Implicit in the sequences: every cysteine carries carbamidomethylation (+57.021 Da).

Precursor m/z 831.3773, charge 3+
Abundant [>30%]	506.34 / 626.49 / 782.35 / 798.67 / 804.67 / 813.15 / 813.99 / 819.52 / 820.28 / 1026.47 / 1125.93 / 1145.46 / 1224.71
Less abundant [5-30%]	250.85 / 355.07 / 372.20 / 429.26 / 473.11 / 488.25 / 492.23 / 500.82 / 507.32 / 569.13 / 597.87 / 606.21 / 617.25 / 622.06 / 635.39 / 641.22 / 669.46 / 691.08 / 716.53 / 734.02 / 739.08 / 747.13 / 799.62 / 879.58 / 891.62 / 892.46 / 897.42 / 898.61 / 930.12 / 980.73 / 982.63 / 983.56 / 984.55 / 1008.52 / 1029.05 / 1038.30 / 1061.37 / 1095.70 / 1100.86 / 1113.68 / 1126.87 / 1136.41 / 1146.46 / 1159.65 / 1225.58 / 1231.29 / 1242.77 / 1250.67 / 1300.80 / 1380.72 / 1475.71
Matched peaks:
  635.39 y5
  782.35 y6 +F
  897.42 y7 +D
  1113.68 y9 +TD
  1242.77 y10 +E
  622.06 y10(2+)
  804.67 y13(2+) +NHN
  1136.41 b10
  569.13 b10(2+)
  1250.67 b11 +N
  798.67 b14(2+) +ETD
  898.61 y7 iso1
Interpretation: QALEDWAANHNETDDFKSLCK [confident]
PTMs: only the fixed ones | Monoisotopic mass: 2491.1074 Da | Intensity explained: 20% | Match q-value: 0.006 | Observed mass: 2491.110 Da | Order not fixed by the main ion series: Q1-A8, N9-H10, T13-D14, K17-K21

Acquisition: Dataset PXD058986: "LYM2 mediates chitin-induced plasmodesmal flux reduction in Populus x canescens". The specimen is from Populus tremula x Populus alba. Experimental condition: strain: INRA 717-1B4; material: leaf; extract: chitin bead affinity pull-down, SDS-PAGE gel slice in-gel tryptic digest. Proteins were subjected to digestion with trypsin. The data come from LTQ Orbitrap Velos. Expect fragment mass errors of up to 0.5 m/z.